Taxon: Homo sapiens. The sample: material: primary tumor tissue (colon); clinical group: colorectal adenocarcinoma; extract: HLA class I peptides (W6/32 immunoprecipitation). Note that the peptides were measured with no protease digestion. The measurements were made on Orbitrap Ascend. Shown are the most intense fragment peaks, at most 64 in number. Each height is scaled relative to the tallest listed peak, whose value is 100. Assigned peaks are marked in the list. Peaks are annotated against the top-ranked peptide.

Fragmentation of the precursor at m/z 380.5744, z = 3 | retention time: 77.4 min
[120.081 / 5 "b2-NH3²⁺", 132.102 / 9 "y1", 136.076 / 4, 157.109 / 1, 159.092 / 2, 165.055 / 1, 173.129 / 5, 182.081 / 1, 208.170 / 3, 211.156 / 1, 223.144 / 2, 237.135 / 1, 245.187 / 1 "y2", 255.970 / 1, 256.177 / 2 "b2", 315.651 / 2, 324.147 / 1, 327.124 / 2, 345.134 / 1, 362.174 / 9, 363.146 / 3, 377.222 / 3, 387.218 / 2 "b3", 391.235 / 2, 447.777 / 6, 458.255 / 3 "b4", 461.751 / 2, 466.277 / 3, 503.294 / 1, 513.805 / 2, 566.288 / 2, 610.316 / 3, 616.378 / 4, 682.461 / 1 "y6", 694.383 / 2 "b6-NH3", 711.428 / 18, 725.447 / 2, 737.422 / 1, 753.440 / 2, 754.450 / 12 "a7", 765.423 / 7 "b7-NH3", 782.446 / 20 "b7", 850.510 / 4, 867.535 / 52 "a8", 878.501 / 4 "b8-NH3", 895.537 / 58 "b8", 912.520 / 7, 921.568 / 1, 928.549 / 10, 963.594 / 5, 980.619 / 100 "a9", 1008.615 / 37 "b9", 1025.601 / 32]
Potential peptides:
1. RVMAPRALLL (0.99)
PTMs: none; Formula: C51H94N16O11S; Calculated mass: 1138.7009 Da; Intensity explained: 68%; Bond coverage: 6 of 9; Protein's organism: Homo sapiens; Residues the ladder does not order: R1-V2, P5-A7